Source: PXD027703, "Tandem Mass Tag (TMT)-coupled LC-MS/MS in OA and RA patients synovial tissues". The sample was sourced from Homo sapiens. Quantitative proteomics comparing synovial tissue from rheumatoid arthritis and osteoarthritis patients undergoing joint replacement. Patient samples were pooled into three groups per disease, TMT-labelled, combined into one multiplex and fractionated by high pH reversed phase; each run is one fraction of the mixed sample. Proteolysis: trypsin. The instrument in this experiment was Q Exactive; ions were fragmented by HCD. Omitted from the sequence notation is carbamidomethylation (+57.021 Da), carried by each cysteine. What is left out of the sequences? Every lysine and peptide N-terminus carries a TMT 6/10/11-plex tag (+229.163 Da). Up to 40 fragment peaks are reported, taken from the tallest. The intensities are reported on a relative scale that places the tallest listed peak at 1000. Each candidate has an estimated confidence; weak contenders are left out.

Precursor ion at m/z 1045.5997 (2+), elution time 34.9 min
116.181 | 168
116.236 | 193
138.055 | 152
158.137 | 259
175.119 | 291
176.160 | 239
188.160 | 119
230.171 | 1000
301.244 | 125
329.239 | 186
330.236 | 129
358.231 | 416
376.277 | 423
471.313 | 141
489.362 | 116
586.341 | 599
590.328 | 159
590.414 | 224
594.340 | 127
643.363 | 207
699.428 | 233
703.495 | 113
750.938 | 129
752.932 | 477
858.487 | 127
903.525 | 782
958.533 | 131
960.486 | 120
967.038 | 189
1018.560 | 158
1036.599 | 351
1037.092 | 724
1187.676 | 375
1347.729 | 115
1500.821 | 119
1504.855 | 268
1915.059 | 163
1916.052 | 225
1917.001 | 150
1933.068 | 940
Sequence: QLDEKDTLVSQLSR, 99%
Modified residues: only the fixed ones | Formula: C84[13C]8H158N22[15N]2O30 | Calculated mass: 2089.1785 Da | Mass error: +3.0 ppm | Cleavages seen: 8 of 13 | Taxon: Homo sapiens | Measured neutral mass: 2089.185 Da
Assigned peaks: 175.119 -> y1, 230.171 -> tag ion, 330.236 -> a1, 358.231 -> b1, 471.313 -> b2, 586.341 -> b3, 590.328 -> y5, 750.938 -> b9++, 752.932 -> y11++, 858.487 -> b11++, 903.525 -> y8, 958.533 -> b13++, 1018.560 -> y9, 1036.599 -> precursor-H2O++, 1037.092 -> precursor-NH3++, 1187.676 -> b6, 1504.855 -> y11, 1916.052 -> b13